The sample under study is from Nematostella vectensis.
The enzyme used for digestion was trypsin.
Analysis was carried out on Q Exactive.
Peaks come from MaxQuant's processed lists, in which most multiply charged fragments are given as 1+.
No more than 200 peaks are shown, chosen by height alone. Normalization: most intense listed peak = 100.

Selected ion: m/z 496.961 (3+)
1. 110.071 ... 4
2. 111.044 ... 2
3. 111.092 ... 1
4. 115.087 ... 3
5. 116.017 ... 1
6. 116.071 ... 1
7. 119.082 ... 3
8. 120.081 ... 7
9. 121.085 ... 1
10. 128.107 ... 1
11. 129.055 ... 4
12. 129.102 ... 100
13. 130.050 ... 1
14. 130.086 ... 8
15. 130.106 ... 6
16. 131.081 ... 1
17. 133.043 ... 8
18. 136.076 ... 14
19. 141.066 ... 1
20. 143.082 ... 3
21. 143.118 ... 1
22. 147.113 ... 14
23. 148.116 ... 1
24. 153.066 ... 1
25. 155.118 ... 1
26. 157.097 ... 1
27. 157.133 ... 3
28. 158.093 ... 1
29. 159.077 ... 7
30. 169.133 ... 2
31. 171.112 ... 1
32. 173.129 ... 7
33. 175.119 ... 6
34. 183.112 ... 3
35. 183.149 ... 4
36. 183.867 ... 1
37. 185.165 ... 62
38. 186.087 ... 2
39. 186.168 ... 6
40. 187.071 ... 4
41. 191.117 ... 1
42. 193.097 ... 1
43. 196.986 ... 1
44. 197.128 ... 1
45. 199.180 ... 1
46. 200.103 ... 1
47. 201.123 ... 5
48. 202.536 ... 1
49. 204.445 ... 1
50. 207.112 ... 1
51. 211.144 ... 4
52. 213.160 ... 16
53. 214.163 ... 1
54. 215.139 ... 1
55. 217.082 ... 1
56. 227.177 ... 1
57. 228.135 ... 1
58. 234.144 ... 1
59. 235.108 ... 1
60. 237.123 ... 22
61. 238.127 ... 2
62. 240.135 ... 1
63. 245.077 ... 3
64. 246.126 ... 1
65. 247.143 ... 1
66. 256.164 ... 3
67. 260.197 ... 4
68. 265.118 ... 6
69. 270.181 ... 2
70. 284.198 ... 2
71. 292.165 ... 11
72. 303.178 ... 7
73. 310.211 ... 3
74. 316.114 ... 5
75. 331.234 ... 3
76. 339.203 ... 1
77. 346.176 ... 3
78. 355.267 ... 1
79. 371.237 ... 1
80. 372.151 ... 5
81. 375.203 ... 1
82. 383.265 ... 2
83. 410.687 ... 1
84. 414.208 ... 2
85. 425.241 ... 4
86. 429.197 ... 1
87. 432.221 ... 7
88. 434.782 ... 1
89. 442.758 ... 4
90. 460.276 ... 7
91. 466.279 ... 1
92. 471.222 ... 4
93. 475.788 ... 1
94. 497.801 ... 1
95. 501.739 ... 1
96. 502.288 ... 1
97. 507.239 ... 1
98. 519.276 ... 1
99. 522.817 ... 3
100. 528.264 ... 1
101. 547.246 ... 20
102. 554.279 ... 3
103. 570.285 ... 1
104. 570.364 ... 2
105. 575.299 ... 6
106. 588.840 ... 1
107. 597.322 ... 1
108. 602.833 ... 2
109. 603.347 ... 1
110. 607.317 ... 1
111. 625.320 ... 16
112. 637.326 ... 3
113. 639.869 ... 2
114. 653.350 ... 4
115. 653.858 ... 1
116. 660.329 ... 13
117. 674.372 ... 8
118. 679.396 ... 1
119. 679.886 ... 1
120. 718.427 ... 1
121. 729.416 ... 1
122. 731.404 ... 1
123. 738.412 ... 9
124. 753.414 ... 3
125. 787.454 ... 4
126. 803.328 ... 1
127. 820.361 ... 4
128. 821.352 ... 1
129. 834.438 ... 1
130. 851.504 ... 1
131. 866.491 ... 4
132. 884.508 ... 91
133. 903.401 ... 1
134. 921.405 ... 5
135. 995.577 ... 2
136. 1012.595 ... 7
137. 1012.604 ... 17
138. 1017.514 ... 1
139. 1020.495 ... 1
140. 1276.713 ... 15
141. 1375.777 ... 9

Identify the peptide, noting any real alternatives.
- IVTYKPLVDEAIK: 99%

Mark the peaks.
y1-H2O (129.102) | y1-NH3 (130.086) | y1-H2O M+1 (130.106) | Imm-Y (136.076) | y1 (147.113) | y1 M+1 (148.116) | internal-VT-CO (173.129) | internal-VT-H2O (183.112) | internal-PL-CO (183.149) | a2 (185.165) | a2 M+1 (186.168) | internal-VT (201.123) | internal-PL (211.144) | b2 (213.160) | b2 M+1 (214.163) | internal-DE-CO (217.082) | internal-TY-CO (237.123) | internal-TY-CO M+1 (238.127) | internal-DE (245.077) | y2 (260.197) | internal-TY (265.118) | internal-YK (292.165) | internal-PLV (310.211) | internal-DEA (316.114) | y3 (331.234) | internal-PLVD (425.241) | internal-DEAI (429.197) | y8²⁺ (442.758) | y4 (460.276) | internal-PLVDE (554.279) | y5 (575.299) | internal-PLVDEA (625.320) | y6 (674.372) | y12-H2O²⁺ (679.396) | y12-NH3²⁺ (679.886) | y7 (787.454) | y8-H2O (866.491) | y8 (884.508) | y9-NH3 (995.577) | y9 (1012.604) | y11 (1276.713) | y12 (1375.777)

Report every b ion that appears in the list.
b2.

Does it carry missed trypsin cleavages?
No missed cleavages.

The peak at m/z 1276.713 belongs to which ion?
The peak at m/z 1276.713 is assigned to y11, which represents the last 11 residues (TYKPLVDEAIK), charge 1+.

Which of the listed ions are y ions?
y1, y2, y3, y4, y5, y6, y7, y8, y9, y11 and y12.